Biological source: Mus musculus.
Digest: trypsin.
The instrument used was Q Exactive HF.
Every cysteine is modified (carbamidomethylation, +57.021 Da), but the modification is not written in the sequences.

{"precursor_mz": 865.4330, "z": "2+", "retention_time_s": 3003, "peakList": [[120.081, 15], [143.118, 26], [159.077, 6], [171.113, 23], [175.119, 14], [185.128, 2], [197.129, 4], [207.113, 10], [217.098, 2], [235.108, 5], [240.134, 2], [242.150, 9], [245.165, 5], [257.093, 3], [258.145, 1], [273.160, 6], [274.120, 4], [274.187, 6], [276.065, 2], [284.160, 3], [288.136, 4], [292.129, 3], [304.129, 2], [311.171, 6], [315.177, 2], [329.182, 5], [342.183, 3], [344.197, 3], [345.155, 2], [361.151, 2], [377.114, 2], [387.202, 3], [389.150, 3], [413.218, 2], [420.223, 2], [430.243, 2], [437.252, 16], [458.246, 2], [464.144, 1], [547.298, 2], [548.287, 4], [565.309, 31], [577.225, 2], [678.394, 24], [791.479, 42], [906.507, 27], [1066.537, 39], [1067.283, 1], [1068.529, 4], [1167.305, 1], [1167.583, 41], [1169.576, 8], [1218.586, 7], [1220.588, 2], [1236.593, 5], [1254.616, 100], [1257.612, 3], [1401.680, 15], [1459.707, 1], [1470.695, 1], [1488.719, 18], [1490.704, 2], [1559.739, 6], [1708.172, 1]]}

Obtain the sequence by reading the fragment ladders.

In neutral form, the 2+ precursor at m/z 865.4330 has a mass of 1728.851 Da.

Take water plus a proton (19.018) as the start and read the y series from the C-terminus:
y1 175.119: +156.101 = R
y2 274.187: +99.068 = V
y3 437.252: +163.065 = Y
y4 565.309: +128.057 = Q
y5 678.394: +113.085 = L/I
y6 791.479: +113.085 = L/I
y7 906.507: +115.028 = D
y8 1066.537: +160.030 = C(+57.02)
y9 1167.583: +101.046 = T
y10 1254.616: +87.033 = S
y11 1401.680: +147.064 = F
y12 1488.719: +87.039 = S
y13 1559.739: +71.020 = A
What remains between the final y ion and the whole peptide (MH+)? 170.12 = perhaps A + V, or G + L/I (order unknown)

b fragments, read from the N-terminus, starting with one proton (1.007):
b2 171.113: +170.106 = perhaps A + V, or G + L/I (order unknown)
b3 242.150: +71.037 = A
b4 329.182: +87.032 = S

Reading, N- to C-terminus: <gap 170.106>ASFSTCDLLQYVR (unresolved stretches are given as masses). I and L are not distinguished.

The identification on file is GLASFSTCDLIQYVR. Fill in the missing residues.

The gap of 170.106 is GL, calculated 170.106.
Total: 1728.851 Da calculated, 1728.851 Da from the precursor.

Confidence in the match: near certain, 99%
Ions assigned:
imm F: 120.08
a2: 143.12
int. AS: 159.08
b2: 171.11
y1: 175.12
int. LA: 185.13
int. SF-CO: 207.11
int. SF-H2O: 217.10
int. SF: 235.11
b3: 242.15
y2: 274.19
int. CD: 276.07
int. QY: 292.13
b4-H2O: 311.17
b4: 329.18
int. TCD: 377.11
int. CDL: 389.15
y3-NH3: 420.22
y3: 437.25
int. STCD: 464.14
y4-H2O: 547.30
y4-NH3: 548.29
y4: 565.31
y5: 678.39
y6: 791.48
y7: 906.51
y8: 1066.54
y9: 1167.58
y10: 1254.62
y11: 1401.68
y12-H2O: 1470.70
y12: 1488.72
y13: 1559.74